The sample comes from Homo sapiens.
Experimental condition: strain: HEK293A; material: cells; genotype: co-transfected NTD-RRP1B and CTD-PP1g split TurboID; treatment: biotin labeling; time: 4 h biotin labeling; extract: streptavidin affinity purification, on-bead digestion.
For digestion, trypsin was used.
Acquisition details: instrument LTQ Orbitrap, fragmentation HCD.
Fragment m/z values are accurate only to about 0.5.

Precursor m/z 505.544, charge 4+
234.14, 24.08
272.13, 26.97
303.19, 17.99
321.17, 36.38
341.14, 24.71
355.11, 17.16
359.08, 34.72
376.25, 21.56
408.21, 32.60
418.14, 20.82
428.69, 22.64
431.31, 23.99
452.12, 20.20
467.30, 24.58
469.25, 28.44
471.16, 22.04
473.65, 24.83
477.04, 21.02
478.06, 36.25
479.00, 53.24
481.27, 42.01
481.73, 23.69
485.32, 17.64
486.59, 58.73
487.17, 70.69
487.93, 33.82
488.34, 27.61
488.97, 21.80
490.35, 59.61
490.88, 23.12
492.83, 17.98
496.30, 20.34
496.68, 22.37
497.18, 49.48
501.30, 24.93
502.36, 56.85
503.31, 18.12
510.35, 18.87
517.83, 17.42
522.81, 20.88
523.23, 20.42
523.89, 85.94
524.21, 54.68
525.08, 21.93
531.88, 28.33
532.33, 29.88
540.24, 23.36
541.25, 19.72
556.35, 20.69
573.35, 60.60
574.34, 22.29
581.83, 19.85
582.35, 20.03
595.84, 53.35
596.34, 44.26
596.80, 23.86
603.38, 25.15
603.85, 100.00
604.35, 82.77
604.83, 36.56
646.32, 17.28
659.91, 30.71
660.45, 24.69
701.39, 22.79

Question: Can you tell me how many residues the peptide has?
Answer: 17 residues long.

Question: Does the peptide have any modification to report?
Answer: No, none to report.

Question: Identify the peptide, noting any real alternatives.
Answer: RVIERPPLTQQQAAQKR
Posterior probability: 99%

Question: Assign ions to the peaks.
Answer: 573.35 [y5], 502.36 [y4], 595.84 [b10²⁺], 481.27 [b8²⁺], 659.91 [b11²⁺], 531.88 [b9²⁺], 431.31 [y3], 701.39 [y6], 574.34 [y5 13C], 503.31 [y4 13C], 303.19 [y2]

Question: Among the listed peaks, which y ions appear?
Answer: y2, y3, y4, y5 and y6.

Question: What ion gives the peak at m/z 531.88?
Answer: m/z 531.88 is identified as b9²⁺, representing the first 9 residues (RVIERPPLT), charge 2+.

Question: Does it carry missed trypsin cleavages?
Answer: 2 in total, after R1 and K16.

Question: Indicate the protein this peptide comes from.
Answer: Nucleolar protein 8 (NOL8, Q76FK4), residues 241 to 257.